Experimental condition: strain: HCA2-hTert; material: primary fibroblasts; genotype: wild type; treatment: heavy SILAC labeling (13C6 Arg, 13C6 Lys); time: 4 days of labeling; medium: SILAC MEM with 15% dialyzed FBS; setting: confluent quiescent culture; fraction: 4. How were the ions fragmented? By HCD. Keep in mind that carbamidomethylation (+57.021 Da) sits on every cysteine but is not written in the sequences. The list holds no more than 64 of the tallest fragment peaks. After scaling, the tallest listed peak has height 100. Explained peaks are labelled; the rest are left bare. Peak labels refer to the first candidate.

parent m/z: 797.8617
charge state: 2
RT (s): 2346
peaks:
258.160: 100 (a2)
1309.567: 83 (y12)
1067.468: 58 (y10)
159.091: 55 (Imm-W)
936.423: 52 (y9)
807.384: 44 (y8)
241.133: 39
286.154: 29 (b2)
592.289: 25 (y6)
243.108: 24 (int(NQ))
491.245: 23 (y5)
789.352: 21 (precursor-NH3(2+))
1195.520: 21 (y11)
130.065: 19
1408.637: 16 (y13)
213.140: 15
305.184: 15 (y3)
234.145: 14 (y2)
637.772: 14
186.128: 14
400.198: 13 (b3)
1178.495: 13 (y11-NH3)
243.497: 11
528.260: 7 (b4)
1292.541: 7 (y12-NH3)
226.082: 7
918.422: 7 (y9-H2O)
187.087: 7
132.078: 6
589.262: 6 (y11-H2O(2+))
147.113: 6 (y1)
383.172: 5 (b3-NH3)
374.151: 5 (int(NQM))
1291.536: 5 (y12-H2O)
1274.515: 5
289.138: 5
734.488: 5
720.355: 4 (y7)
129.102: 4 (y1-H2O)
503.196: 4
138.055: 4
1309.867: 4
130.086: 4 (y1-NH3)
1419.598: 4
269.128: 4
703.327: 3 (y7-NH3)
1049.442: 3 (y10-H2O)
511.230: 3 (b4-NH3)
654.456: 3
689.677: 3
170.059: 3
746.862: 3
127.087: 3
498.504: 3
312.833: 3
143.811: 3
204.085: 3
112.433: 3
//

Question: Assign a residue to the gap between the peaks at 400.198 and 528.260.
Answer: With a residue mass of 128.059, glutamine (Q) matches the gap of 128.062.

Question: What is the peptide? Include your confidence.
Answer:
* WVNQMESQTGEASK [0.99]